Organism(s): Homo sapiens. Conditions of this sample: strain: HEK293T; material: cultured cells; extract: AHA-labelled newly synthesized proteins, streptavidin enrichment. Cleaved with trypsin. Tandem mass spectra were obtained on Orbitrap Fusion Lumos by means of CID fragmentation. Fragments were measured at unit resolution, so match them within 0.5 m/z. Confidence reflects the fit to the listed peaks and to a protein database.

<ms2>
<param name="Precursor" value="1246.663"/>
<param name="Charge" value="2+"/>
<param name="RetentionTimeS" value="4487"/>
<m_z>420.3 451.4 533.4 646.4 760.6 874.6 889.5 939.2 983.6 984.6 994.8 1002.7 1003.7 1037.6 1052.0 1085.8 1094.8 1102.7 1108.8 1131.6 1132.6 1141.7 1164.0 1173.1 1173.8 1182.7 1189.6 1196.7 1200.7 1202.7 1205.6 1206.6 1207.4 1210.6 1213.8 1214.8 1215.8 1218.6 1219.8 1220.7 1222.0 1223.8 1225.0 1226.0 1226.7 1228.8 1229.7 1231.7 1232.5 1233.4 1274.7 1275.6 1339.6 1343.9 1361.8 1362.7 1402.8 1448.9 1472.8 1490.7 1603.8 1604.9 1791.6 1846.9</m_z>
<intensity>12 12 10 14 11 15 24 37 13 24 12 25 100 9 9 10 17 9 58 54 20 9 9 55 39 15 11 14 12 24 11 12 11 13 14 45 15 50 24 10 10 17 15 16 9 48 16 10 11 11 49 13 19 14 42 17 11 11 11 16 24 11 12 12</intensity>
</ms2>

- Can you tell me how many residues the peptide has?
  16 residues long.

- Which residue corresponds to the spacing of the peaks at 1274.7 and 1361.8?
  For a gap of 87.1, the match is serine (S), with residue mass 87.0.

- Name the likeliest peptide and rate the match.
  * (tmtpro)-DLLNELESPK(tmtpro)EEPIEE (0.99)

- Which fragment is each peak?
  1003.7: b12²⁺
1108.8: b14²⁺
1173.1: b15²⁺
1131.6: b7
1218.6: b8
1274.7: y8
1361.8: y9
939.2: b11²⁺
1002.7: b6
889.5: b5
1603.8: y11
984.6: b6-H2O
1219.8: b8 isotope
1132.6: b7 isotope
1362.7: y9 isotope
1490.7: y10
874.6: b10²⁺
646.4: b3
1275.6: y8 isotope
1200.7: b8-H2O
1846.9: y13
420.3: b1
760.6: b4
1472.8: y10-H2O
1604.9: y11 isotope
533.4: b2